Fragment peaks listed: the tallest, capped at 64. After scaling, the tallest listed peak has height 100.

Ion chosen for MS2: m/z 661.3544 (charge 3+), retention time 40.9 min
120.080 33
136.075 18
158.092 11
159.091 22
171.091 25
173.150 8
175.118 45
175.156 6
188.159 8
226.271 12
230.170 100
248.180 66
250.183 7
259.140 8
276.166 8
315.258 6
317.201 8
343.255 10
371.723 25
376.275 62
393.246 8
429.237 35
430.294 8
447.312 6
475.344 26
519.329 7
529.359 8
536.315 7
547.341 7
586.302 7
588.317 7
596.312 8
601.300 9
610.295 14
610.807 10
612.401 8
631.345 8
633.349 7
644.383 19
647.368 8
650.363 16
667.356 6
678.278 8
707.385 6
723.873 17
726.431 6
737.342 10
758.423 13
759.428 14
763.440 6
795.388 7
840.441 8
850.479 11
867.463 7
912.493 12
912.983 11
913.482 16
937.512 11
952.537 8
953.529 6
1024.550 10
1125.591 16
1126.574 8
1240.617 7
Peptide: [+229.1629]-IRQDDTSSSINFLTR (confident)
PTMs: a TMT 6/10/11-plex tag on the N-terminus
Calculated mass: 1981.0432 Da
Error: -0.9 ppm
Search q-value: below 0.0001
Organism: Homo sapiens
Measured neutral mass: 1981.041 Da
Peak identities:
120.080 33 F immonium
136.075 18 unassigned
158.092 11 y1-NH3
159.091 22 unassigned
171.091 25 unassigned
173.150 8 unassigned
175.118 45 y1
175.156 6 unassigned
188.159 8 unassigned
226.271 12 unassigned
230.170 100 intact tag
248.180 66 unassigned
250.183 7 b2++
259.140 8 y2-NH3
276.166 8 y2
315.258 6 a1
317.201 8 unassigned
343.255 10 b1
371.723 25 b4++
376.275 62 unassigned
393.246 8 unassigned
429.237 35 b5++
430.294 8 unassigned
447.312 6 unassigned
475.344 26 unassigned
519.329 7 unassigned
529.359 8 unassigned
536.315 7 y4
547.341 7 unassigned
586.302 7 unassigned
588.317 7 unassigned
596.312 8 unassigned
601.300 9 b9-H2O++
610.295 14 unassigned
610.807 10 unassigned
612.401 8 unassigned
631.345 8 unassigned
633.349 7 unassigned
644.383 19 unassigned
647.368 8 unassigned
650.363 16 y5
667.356 6 unassigned
678.278 8 unassigned
707.385 6 unassigned
723.873 17 b11++
726.431 6 unassigned
737.342 10 unassigned
758.423 13 unassigned
759.428 14 unassigned
763.440 6 y6
795.388 7 unassigned
840.441 8 b5-NH3
850.479 11 y7
867.463 7 unassigned
912.493 12 unassigned
912.983 11 unassigned
913.482 16 unassigned
937.512 11 y8
952.537 8 unassigned
953.529 6 unassigned
1024.550 10 y9
1125.591 16 y10
1126.574 8 unassigned
1240.617 7 y11

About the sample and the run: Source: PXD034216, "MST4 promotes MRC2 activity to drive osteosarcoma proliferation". The sample was sourced from Homo sapiens. Sample conditions: strain: SaOS-2; material: osteosarcoma cells; tmt mix: MST4 overexpression and empty vector control, three replicates each. The digest was prepared with trypsin. MS/MS on Orbitrap Fusion, fragmentation by HCD.